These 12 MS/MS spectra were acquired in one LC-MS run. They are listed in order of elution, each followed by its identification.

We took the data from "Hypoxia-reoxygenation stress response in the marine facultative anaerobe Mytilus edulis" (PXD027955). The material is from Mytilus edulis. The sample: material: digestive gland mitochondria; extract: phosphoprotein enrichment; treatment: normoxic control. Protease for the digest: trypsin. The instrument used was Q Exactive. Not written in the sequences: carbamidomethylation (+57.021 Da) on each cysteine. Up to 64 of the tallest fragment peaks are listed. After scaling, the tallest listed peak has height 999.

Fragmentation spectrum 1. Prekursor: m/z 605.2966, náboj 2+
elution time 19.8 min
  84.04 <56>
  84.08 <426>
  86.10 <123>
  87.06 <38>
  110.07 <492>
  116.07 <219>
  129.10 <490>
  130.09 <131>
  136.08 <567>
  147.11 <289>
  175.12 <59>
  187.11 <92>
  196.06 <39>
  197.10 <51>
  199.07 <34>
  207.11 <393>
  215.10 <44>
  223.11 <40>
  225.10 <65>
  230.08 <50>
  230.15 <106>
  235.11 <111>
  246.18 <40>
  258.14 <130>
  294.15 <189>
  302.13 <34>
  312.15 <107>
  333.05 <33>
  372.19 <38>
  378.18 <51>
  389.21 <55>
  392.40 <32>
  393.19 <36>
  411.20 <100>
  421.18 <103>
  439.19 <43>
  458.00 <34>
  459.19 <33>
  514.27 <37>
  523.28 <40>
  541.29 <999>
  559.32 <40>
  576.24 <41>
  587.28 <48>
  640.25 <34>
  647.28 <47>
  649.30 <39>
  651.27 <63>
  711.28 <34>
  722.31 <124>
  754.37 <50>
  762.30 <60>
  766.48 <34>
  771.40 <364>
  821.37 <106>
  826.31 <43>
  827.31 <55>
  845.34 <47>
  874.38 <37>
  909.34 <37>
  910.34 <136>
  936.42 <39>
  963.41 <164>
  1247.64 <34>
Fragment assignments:
84.04: imm Q-NH3
84.08: imm K-NH3
87.06: imm N
110.07: imm H
129.10: y1-H2O
130.09: y1-NH3
147.11: y1
187.11: a2
215.10: b2
258.14: y2-NH3
302.13: b3
372.19: y3-NH3
389.21: y3
411.20: b8++
421.18: b4-H2O
439.19: b4
559.32: y5
651.27: b6
722.31: b7
754.37: y7-NH3
771.40: y7
821.37: b8
Best hit: DVSHPDAVNQK (99%)
Molecular formula: C50H80N16O19
Precursor neutral mass: 1208.579 Da

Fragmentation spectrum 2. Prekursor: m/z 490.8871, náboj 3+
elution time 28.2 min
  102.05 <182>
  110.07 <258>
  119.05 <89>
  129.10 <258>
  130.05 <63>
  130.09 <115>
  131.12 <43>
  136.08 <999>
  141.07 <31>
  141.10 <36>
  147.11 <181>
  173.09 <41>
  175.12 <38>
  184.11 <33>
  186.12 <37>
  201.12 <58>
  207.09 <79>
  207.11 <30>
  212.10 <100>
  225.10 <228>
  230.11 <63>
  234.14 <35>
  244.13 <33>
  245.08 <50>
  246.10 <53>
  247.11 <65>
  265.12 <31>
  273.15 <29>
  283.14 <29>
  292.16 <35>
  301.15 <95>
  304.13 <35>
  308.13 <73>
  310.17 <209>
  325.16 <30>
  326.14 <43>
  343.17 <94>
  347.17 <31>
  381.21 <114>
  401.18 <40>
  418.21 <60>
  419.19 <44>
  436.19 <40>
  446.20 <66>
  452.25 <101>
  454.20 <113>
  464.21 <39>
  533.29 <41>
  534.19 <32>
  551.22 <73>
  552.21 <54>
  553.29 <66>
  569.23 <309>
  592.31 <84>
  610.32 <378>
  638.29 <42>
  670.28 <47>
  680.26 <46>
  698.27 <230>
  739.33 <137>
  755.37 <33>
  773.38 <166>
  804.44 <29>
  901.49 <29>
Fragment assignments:
102.05: imm E
110.07: imm H
129.10: y1-H2O
130.09: y1-NH3
136.08: imm Y
147.11: y1
173.09: internal-TA
207.09: b2-H2O
212.10: internal-TQ-H2O
225.10: b2
230.11: internal-TQ
244.13: internal-TAA
245.08: internal-DE
292.16: y2-H2O
301.15: internal-GTAA
308.13: b3-H2O
310.17: y2
326.14: b3
381.21: y3
436.19: b4-H2O
452.25: y4
454.20: b4
551.22: b5-H2O
552.21: b5-NH3
553.29: y5
569.23: b5
592.31: y6-H2O
610.32: y6
670.28: a6
680.26: b6-H2O
698.27: b6
755.37: y7-H2O
773.38: y7
Best hit: HSTQDEYGTAAYK (99%)
Molecular formula: C63H91N17O24
Organism: Mytilus edulis
Precursor neutral mass: 1469.639 Da

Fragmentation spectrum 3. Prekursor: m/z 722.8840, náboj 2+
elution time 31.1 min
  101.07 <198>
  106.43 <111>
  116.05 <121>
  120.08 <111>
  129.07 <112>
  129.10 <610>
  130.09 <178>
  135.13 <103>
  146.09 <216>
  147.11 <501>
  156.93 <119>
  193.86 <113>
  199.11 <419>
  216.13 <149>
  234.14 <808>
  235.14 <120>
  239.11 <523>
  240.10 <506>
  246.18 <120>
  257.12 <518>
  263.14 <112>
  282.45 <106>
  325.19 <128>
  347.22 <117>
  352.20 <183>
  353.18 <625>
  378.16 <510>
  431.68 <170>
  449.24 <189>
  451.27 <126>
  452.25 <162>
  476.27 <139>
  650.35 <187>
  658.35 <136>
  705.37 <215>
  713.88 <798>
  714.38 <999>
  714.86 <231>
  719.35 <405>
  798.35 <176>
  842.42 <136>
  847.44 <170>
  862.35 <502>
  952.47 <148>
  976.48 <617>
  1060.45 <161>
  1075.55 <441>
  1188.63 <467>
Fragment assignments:
101.07: a1
129.10: y1-H2O
130.09: y1-NH3
147.11: y1
216.13: y2-H2O
234.14: y2
239.11: b2-H2O
240.10: b2-NH3
257.12: b2
347.22: y3
352.20: b3-H2O
353.18: b3-NH3
451.27: b4-H2O
452.25: b4-NH3
476.27: y4
650.35: y11-NH3++
713.88: p-H2O++
714.38: p-NH3++
719.35: y6
847.44: y7
952.47: b8-NH3
976.48: y8
1075.55: y9
1188.63: y10
Best hit: QQLVEKDQELSK (99%)
Molecular formula: C61H105N17O23
Organism: Mytilus edulis
Precursor neutral mass: 1443.753 Da

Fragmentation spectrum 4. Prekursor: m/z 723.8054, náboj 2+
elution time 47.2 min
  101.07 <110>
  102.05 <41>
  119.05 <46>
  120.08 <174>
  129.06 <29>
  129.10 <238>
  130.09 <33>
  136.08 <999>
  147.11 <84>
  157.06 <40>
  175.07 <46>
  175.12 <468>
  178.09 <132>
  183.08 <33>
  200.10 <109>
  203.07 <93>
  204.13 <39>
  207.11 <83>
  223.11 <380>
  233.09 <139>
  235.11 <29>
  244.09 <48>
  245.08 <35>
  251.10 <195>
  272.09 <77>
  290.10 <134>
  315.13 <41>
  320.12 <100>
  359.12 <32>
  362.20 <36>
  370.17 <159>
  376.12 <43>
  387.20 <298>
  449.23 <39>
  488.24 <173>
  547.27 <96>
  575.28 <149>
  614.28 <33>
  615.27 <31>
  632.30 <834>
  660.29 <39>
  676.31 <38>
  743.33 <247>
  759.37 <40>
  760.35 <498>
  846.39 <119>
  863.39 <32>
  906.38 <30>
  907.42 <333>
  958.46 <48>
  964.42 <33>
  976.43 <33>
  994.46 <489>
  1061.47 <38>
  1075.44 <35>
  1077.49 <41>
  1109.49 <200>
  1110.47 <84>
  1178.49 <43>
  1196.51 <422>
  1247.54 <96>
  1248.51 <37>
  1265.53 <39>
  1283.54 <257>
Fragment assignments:
101.07: imm Q
120.08: imm F
136.08: imm Y
157.06: internal-SS-H2O
175.07: internal-SS
175.12: y1
203.07: internal-SD
207.11: internal-SF-CO
223.11: a2
233.09: b2-H2O
235.11: internal-SF
251.10: b2
272.09: internal-SSD-H2O
290.10: internal-SSD
320.12: b3-H2O
370.17: y3-NH3
387.20: y3
488.24: y4
575.28: y5
614.28: y6-H2O
615.27: y6-NH3
632.30: y6
743.33: y7-NH3
760.35: y7
907.42: y8
994.46: y9
1109.49: y10
1196.51: y11
1265.53: y12-H2O
1283.54: y12
Best hit: YSSDSFQGSTPDR (90%)
Molecular formula: C60H87N17O25
Precursor neutral mass: 1445.596 Da

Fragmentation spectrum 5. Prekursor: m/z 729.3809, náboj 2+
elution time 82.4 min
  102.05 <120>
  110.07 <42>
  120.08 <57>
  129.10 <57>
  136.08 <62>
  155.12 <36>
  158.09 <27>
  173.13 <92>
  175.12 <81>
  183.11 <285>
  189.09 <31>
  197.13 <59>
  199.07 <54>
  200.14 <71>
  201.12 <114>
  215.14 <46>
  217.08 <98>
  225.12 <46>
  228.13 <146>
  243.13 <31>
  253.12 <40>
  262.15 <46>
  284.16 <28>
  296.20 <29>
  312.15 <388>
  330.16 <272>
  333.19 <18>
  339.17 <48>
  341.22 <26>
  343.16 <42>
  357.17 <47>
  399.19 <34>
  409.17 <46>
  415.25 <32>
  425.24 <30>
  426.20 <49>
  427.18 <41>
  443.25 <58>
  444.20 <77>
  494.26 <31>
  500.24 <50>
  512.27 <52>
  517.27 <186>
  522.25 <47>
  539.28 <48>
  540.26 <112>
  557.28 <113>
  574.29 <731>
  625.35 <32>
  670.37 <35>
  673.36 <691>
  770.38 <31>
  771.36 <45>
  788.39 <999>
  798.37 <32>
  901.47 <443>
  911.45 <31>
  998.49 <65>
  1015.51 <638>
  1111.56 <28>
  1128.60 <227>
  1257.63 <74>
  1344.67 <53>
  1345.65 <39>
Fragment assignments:
102.05: imm E
158.09: y1-NH3
173.13: a2
175.12: y1
183.11: b2-H2O
189.09: internal-SE-CO
199.07: internal-SE-H2O
200.14: internal-LN-CO
201.12: b2
215.14: internal-EL-CO
217.08: internal-SE
225.12: internal-EL-H2O
228.13: internal-LN
243.13: internal-EL
262.15: y2
312.15: b3-H2O
330.16: b3
333.19: y3
339.17: internal-ELN-H2O
341.22: internal-LNI
343.16: internal-NID
357.17: internal-ELN
415.25: a4
425.24: b4-H2O
443.25: b4
444.20: internal-SELN
500.24: y5-NH3
517.27: y5
539.28: b5-H2O
540.26: b5-NH3
574.29: y6
670.37: b6
673.36: y7
770.38: y8-H2O
771.36: y8-NH3
788.39: y8
901.47: y9
998.49: y10-NH3
1015.51: y10
1128.60: y11
1257.63: y12
1344.67: y13
Best hit: LSELNIDVGPSASR (99%)
Molecular formula: C61H104N18O23
Organism: Mytilus edulis
Precursor neutral mass: 1456.747 Da

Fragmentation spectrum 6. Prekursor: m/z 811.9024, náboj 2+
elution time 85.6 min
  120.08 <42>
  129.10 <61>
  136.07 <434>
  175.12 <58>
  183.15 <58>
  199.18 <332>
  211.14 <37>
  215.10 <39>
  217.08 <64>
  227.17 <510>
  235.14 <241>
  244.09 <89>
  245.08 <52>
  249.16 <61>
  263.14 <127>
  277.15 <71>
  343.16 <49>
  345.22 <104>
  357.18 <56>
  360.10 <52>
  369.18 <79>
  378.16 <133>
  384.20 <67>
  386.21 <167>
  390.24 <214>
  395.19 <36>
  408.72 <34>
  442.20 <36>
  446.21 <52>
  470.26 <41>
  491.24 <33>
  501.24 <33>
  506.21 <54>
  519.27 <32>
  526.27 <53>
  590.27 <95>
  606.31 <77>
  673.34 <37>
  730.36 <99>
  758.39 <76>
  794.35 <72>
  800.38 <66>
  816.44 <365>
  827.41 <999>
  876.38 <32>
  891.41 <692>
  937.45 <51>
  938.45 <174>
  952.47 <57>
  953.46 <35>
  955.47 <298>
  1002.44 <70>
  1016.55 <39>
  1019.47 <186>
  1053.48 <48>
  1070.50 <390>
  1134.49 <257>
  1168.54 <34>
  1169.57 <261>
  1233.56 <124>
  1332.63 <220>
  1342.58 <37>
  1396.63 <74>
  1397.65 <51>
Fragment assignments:
120.08: imm F
136.07: imm Y
175.12: y1
199.18: a2
215.10: internal-VD
227.17: b2
235.14: internal-YV-CO
244.09: internal-DQ
249.16: internal-LY-CO
263.14: internal-YV
277.15: internal-LY
343.16: internal-VDQ
369.18: y3-NH3
378.16: internal-YVD
386.21: y3
390.24: b3
446.21: y8++
491.24: internal-LYVD
526.27: y5-CH4SO
590.27: y5
673.34: y6-CH4SO
730.36: y7-CH4SO
794.35: y7
827.41: y8-CH4SO
891.41: y8
955.47: y9-CH4SO
1002.44: y9-NH3
1019.47: y9
1070.50: y10-CH4SO
1134.49: y10
1169.57: y11-CH4SO
1233.56: y11
1332.63: y12-CH4SO
1396.63: y12
Best hit: ILYVDQPGFGM(+15.99)PNR (99%)
Molecular formula: C73H111N19O21S
Organism: Mytilus edulis
Precursor neutral mass: 1621.790 Da

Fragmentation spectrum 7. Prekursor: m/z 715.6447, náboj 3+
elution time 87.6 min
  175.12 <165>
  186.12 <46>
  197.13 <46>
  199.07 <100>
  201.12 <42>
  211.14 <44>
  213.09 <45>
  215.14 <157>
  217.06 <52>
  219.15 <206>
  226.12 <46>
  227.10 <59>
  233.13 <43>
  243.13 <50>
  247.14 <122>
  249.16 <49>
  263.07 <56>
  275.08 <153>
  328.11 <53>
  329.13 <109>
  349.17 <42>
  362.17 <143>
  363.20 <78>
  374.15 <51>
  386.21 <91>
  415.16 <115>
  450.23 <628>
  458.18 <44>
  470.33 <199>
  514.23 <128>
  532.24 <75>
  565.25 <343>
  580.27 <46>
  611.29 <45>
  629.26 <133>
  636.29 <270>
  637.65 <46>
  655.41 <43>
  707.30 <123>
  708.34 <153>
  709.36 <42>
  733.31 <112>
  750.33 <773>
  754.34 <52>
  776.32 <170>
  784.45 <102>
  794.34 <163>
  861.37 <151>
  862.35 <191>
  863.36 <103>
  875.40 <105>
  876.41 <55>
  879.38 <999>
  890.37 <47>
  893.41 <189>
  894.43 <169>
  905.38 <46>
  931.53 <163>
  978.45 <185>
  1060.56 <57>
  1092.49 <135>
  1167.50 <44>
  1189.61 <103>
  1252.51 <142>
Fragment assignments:
175.12: y1
213.09: internal-DP
219.15: a2
247.14: b2
275.08: internal-CN
362.17: b3
363.20: y3
374.15: internal-VCN
450.23: y4
532.24: internal-PTM(+15.99)SV
565.25: y5
636.29: y6
707.30: b6
733.31: y7-NH3
750.33: y7
776.32: b7-H2O
794.34: b7
861.37: y8-H2O
862.35: y8-NH3
875.40: b8-H2O
879.38: y8
893.41: b8
978.45: y9
1092.49: y10
1252.51: y11
Best hit: VFDPTM(+15.99)SVCNVENADSSTR (99%)
Molecular formula: C86H137N25O35S2
Organism: Mytilus edulis
Precursor neutral mass: 2143.912 Da

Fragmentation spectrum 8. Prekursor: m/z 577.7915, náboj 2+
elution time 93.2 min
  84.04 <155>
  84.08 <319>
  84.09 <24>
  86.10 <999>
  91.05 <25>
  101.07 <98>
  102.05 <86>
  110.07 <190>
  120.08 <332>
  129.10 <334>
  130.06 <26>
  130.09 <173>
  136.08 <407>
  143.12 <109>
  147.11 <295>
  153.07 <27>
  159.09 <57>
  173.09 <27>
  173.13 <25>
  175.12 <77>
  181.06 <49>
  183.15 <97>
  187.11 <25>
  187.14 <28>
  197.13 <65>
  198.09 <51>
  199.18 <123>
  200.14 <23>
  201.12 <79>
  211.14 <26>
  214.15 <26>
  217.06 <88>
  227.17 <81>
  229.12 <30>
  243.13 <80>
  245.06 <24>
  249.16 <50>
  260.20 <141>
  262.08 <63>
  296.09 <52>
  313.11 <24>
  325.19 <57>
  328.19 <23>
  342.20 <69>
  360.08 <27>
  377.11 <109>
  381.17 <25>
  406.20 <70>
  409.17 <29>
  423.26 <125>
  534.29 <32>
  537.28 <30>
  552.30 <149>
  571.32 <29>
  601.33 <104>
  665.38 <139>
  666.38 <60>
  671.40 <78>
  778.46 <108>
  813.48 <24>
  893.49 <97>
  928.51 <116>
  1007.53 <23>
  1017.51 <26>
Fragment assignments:
84.04: imm E-H2O
84.08: imm K-NH3
86.10: imm L/I
102.05: imm E
129.10: y1-H2O
130.09: y1-NH3
136.08: imm Y
147.11: y1
198.09: b2-CH4SO
199.18: internal-LI-CO
201.12: internal-DL-CO
227.17: internal-LI
229.12: internal-DL
243.13: internal-IE
245.06: b2-NH3
260.20: y2
262.08: b2
313.11: b3-CH4SO
342.20: internal-DLI
360.08: b3-NH3
377.11: b3
406.20: internal-IEY
423.26: y3
534.29: y4-H2O
552.30: y4
665.38: y5
778.46: y6
893.49: y7
1007.53: y8
Best hit: M(+15.99)NDLIEYLK (99%)
Molecular formula: C51H83N11O17S
Organism: Mytilus edulis
Precursor neutral mass: 1153.568 Da

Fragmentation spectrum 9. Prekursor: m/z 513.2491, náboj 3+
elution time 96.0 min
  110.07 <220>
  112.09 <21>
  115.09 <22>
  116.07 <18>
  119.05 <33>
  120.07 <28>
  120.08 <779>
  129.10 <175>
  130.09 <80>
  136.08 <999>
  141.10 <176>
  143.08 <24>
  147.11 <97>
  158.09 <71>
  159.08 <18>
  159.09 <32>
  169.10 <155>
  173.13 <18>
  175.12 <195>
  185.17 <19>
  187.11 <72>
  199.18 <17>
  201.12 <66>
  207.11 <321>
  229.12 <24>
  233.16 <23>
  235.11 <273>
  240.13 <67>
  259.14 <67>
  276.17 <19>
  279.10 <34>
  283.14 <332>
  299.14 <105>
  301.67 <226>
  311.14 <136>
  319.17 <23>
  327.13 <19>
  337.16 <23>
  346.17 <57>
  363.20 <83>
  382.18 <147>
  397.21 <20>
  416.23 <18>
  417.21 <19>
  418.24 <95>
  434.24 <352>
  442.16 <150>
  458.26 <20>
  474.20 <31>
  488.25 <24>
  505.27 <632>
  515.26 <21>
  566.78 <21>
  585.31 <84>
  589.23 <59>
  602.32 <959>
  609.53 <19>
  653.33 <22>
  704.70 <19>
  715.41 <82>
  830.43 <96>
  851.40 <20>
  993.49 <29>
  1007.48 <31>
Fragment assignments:
112.09: imm R-NH3
115.09: internal-AA-CO
120.08: imm F
136.08: imm Y
141.10: internal-PA-CO
143.08: internal-AA
158.09: y1-NH3
159.08: internal-AS
169.10: internal-PA
175.12: y1
201.12: internal-DI-CO
207.11: a2
229.12: internal-DI
235.11: b2
240.13: internal-PAA
259.14: y2-NH3
276.17: y2
279.10: internal-YD
283.14: internal-YF-CO
299.14: internal-YY-CO
301.67: y6++
311.14: internal-YF
327.13: internal-YY
346.17: y3-NH3
363.20: y3
382.18: b3
397.21: internal-DIPA
416.23: y4-H2O
417.21: y4-NH3
434.24: y4
442.16: internal-YYD
474.20: internal-YFY
488.25: y5-NH3
505.27: y5
589.23: internal-FYYD
602.32: y6
715.41: y7
830.43: y8
Best hit: AYFYYDIPAASTR (99%)
Molecular formula: C73H100N16O21
Organism: Mytilus edulis
Precursor neutral mass: 1536.725 Da

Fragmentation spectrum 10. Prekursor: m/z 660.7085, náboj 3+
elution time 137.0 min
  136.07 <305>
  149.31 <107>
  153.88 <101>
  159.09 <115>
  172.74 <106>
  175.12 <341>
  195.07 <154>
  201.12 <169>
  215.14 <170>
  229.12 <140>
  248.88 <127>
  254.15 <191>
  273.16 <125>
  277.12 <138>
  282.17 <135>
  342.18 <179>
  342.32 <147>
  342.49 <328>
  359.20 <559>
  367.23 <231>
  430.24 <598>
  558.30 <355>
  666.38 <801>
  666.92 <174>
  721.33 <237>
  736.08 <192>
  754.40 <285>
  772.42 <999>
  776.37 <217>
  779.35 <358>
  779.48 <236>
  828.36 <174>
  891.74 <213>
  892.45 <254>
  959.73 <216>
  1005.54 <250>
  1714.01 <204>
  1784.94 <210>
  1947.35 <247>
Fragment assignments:
175.12: y1
201.12: internal-SL
215.14: internal-LT
229.12: internal-ID
254.15: internal-PGV
342.18: y3-NH3
359.20: y3
367.23: b4
430.24: y4
558.30: y5
666.38: b7
772.42: y7
Best hit: LPGVIDAIQTSLLTQAPSR (90%)
Molecular formula: C87H150N24O28
Organism: Mytilus edulis
Precursor neutral mass: 1979.104 Da

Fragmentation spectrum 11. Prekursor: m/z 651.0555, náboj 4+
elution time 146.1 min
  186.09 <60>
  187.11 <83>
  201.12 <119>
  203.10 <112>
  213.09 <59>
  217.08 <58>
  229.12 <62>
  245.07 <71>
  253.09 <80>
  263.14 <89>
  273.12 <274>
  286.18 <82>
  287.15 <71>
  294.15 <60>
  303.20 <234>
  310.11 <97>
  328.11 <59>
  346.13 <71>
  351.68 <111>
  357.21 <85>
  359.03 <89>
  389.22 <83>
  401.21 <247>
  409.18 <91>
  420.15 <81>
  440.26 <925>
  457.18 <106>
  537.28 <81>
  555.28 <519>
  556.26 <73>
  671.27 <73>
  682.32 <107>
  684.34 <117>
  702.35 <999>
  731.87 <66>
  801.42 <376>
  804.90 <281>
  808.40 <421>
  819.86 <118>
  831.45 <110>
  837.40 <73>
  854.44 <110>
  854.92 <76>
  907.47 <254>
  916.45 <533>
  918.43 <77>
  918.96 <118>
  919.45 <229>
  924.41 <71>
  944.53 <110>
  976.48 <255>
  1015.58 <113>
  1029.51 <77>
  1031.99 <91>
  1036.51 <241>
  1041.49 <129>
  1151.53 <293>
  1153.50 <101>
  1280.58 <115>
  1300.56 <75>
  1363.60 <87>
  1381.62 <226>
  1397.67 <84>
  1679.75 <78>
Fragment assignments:
186.09: internal-GQ
201.12: internal-EV-CO
217.08: internal-ED-CO
229.12: internal-EV
245.07: internal-ED
253.09: internal-DH
273.12: b3
286.18: y3-NH3
294.15: internal-HGV
303.20: y3
310.11: internal-DHG
351.68: y6++
401.21: y7++
409.18: internal-DHGV
420.15: b4
440.26: y4
457.18: internal-FDHG
537.28: y5-H2O
555.28: y5
684.34: y6-H2O
702.35: y6
801.42: y7
804.90: y13++
854.44: y14++
916.45: y8
918.96: y15++
976.48: y16++
1031.99: y17-H2O++
Best hit: SGQM(+15.99)TEDEVFREFLDVFDHGVK (99%)
Molecular formula: C114H169N29O39S
Organism: Mytilus edulis
Precursor neutral mass: 2600.193 Da

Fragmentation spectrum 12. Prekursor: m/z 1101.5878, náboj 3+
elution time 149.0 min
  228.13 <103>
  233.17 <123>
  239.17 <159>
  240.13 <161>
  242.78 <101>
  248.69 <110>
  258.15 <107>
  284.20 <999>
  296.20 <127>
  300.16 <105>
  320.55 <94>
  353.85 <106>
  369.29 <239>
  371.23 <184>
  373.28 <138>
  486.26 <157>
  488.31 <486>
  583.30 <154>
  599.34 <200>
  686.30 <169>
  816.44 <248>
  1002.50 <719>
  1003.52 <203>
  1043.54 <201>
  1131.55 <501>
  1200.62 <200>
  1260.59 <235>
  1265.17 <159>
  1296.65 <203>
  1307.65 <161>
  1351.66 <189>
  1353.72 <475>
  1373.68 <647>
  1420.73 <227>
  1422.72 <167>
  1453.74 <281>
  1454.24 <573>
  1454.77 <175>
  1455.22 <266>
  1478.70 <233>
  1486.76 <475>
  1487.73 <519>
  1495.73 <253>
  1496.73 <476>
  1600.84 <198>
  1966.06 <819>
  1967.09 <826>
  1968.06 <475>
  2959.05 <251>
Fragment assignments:
228.13: internal-IN
284.20: b3
371.23: internal-GLLS
373.28: y3
488.31: y4
599.34: b6
816.44: y7
1002.50: y9
1131.55: y10
1200.62: b11
1260.59: y11
1373.68: y12
1453.74: y26++
1454.24: y26++ isotope
1486.76: y13
1966.06: y18
Best hit: IGLLSDINLM(+15.99)NHPGLVLLLEEGEEQADLLK (90%)
Molecular formula: C146H244N36O48S
Organism: Mytilus edulis
Precursor neutral mass: 3301.742 Da